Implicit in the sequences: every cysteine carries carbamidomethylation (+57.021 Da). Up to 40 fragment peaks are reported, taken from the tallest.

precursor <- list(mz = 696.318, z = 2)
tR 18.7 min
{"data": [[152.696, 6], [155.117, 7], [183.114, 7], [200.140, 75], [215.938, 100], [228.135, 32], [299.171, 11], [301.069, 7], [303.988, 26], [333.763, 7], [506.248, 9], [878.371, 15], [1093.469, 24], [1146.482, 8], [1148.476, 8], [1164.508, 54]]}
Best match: NIASQENETEEK (90%)
Modified residues: none; Bond coverage: 4 of 11; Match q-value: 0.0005; From protein: Protein bassoon isoform X1 (bsna, A0AC58GCG4); Protein's organism: Danio rerio
Interpreted peaks: 200.14 = a2+, 228.14 = b2+, 299.17 = b3+, 506.25 = y4+, 878.37 = y7+, 1093.47 = y9+, 1164.51 = y10+

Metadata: Sample origin: Danio rerio. Sample conditions: material: photoreceptor outer segments (retina); genotype: bbs1 knockout; time: adult, 5 months; extract: sucrose gradient enriched outer segments. The digest was prepared with trypsin. Spectra were acquired by HCD fragmentation; the instrument was Q Exactive HF.